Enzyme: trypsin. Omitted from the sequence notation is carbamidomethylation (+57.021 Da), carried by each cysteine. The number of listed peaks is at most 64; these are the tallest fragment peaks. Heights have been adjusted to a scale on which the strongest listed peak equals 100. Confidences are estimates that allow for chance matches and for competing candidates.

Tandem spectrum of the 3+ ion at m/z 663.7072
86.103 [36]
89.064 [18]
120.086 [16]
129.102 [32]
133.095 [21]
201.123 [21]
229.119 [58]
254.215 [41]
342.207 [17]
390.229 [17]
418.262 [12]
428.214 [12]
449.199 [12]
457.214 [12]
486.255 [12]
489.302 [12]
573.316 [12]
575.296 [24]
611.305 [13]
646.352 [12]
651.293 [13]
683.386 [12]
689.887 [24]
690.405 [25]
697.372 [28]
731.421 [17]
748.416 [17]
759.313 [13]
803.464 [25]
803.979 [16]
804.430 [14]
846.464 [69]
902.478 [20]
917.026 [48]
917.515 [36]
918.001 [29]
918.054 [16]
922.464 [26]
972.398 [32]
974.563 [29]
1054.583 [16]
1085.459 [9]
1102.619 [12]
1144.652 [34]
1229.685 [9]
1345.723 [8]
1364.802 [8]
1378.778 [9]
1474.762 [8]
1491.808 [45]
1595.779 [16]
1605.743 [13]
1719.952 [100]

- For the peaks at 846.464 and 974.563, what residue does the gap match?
  Spacing 128.099 -> lysine (K), residue mass 128.095.

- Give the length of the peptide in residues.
  19 amino acid residues.

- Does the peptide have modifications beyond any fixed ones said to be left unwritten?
  Yes, the peptide carries deamidation on N12.

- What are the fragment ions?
  - 418.262: y4
- 489.302: y5
- 731.421: y7
- 846.464: y8
- 974.563: y9
- 1144.652: y11
- 1378.778: y13
- 689.887: y13(2+)
- 1719.952: y16
- 917.026: y17(2+)
- 201.123: y2-NH3
- 129.102: a2
- 486.255: internal LKN(+0.98)E

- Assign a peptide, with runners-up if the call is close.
  GVLDLLSFGLKN(+0.98)ELASLAK (firm, 98%)

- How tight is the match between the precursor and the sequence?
  -9.9 ppm, based on a calculated m/z of 663.7137.

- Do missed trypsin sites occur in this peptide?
  1, on the C-terminal side of K11.

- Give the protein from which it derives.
  Polyisoprenoid-binding protein (BIZ48_00935, A0A1Q9JBG4, Helicobacter pylori), residues 142 to 160 (not unique: other genes encoding it, 3).

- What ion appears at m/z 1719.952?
  m/z 1719.952 is due to y16, that is, the last 16 residues (DLLSFGLKNELASLAK), charge 1+.